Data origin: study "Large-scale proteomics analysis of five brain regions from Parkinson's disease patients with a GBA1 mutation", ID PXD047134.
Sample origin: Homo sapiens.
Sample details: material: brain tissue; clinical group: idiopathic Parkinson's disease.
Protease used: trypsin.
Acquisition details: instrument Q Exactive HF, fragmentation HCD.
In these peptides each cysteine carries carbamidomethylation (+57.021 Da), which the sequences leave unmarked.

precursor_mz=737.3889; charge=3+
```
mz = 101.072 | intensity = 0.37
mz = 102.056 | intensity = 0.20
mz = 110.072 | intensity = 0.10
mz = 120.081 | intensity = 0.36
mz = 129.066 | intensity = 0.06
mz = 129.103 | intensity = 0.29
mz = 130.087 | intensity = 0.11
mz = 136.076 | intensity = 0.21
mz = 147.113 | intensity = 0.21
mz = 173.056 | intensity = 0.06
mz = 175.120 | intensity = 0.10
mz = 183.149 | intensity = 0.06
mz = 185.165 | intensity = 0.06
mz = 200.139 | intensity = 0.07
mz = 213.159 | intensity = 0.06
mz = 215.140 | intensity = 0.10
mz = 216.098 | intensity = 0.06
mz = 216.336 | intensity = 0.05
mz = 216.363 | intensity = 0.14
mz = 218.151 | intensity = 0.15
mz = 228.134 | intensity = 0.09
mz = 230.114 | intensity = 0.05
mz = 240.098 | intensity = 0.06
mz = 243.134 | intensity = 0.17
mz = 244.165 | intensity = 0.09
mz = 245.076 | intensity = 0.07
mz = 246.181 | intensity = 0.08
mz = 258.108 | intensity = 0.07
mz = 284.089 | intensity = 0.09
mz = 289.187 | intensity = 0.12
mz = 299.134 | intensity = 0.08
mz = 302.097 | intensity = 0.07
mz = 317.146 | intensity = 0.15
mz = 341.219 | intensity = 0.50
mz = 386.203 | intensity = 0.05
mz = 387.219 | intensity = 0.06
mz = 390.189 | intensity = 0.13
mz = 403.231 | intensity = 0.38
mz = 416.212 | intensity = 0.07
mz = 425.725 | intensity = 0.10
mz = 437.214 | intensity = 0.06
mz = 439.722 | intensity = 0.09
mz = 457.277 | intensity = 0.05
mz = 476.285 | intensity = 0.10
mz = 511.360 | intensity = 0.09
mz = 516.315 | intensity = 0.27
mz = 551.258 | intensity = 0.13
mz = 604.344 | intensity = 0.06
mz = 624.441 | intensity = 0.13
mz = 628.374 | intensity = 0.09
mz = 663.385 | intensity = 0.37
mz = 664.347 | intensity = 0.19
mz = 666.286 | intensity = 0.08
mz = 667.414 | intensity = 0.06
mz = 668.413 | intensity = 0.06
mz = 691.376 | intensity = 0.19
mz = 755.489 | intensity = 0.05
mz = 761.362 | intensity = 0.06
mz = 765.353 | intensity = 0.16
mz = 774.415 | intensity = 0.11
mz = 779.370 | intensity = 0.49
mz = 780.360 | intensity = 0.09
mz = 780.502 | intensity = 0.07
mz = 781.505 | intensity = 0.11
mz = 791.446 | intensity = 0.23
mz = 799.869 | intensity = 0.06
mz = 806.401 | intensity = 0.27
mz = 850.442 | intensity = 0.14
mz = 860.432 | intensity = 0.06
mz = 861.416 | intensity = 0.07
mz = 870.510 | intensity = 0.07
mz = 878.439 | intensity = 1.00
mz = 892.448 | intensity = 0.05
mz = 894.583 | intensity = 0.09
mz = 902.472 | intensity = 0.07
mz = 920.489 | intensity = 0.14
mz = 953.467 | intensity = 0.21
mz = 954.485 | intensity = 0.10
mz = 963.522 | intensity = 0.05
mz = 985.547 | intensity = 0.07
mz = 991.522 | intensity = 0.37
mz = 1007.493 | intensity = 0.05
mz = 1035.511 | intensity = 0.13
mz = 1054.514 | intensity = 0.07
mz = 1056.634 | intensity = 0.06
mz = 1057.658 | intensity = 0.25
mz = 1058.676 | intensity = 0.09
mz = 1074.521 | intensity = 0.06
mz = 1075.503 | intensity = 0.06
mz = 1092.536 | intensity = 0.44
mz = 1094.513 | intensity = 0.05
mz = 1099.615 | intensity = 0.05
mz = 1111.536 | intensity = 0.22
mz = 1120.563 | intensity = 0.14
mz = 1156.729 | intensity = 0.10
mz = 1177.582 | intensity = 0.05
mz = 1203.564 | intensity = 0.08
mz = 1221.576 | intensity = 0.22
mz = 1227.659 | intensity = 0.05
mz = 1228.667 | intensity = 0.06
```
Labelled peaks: immonium Q (101.072), immonium F (120.081), y1 (175.120), y4 (476.285), b5 (511.360), y5 (604.344), b6 (624.441), y6 (691.376), b7 (755.489), y7 (806.401), b8 (870.510), y8 (953.467), y9 (1054.514), y10-NH3 (1094.513), b10 (1099.615), y10 (1111.536), y11-H2O (1221.576)
What it could be: {"KVAVLLMDTQGTFDSQSTLR": 0.99}
Mods: none; Explained intensity: 19%; Bonds covered: 12 of 19; Source protein: Atlastin-1 (ATL1, Q8WXF7); Protein positions: 139-158; Protein's organism: Homo sapiens; Measured neutral mass: 2209.145 Da
Apparently also in the isolation window: TSQVYLIVQVPPK, 2+, precursor 736.43. Ions: y1 (147.113), y2 (244.165), b3 (317.146), y3 (341.219), b4 (416.212), y6 (667.414), y7 (780.502)